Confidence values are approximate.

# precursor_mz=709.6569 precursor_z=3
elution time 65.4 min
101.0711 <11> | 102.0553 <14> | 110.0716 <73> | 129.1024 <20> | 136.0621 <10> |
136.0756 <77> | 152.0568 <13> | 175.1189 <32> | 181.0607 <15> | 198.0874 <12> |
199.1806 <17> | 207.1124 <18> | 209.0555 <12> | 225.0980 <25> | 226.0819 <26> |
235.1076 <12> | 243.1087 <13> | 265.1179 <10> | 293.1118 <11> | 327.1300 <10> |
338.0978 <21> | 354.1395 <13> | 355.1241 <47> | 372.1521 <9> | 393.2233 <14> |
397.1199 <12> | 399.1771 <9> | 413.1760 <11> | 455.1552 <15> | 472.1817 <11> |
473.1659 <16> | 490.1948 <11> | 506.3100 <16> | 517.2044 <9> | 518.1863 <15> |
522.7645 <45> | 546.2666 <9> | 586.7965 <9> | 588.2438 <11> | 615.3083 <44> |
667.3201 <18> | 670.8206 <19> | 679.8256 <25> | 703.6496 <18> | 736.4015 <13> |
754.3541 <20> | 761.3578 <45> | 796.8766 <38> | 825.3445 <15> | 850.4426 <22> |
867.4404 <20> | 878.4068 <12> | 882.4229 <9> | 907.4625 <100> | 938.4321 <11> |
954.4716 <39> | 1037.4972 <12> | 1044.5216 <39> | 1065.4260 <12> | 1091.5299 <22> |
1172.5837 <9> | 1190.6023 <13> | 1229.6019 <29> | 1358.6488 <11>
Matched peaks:
m/z 175.1189: y(1)
m/z 393.2233: y(3)
m/z 506.3100: y(4)
m/z 736.4015: y(6)
m/z 850.4426: y(7)
m/z 907.4625: y(8)
m/z 1044.5216: y(9)
m/z 522.7645: y(9)++
m/z 1172.5837: y(11)
m/z 586.7965: y(11)++
m/z 1229.6019: y(12)
m/z 615.3083: y(12)++
m/z 1358.6488: y(13)
m/z 679.8256: y(13)++
m/z 761.3578: y(14)++
m/z 796.8766: y(15)++
m/z 878.4068: y(16)++
m/z 243.1087: b(2)
m/z 372.1521: b(3)
m/z 670.8206: y(13)-H2O++
m/z 225.0980: b(2)-H2O
m/z 226.0819: b(2)-NH3
m/z 354.1395: b(3)-H2O
m/z 355.1241: b(3)-NH3
m/z 517.2044: b(4)-H2O
m/z 518.1863: b(4)-NH3
m/z 588.2438: b(5)-H2O
m/z 1065.4260: b(10)-H2O
m/z 101.0711: a(1)
m/z 703.6496: precursor-H2O+++
m/z 207.1124: int YA-CO
m/z 235.1076: int YA
m/z 265.1179: int EY-CO
m/z 293.1118: int EY
m/z 102.0553: imm E
m/z 110.0716: imm H
m/z 136.0756: imm Y
Sequences that fit:
#1 QNEYAYEGGAHGNTEIAFR (99%)
Modifications: none
Calculated mass: 2125.9453 Da
Backbone bonds with an ion: 14 of 18
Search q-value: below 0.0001
Precursor neutral mass: 2125.949 Da

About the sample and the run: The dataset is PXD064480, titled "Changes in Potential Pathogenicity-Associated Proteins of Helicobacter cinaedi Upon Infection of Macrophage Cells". The sample under study is from Helicobacter cinaedi CCUG 18818 = ATCC BAA-847. Sample conditions: strain: ATCC BAA-847. Proteolysis: trypsin. Run on Q Exactive HF.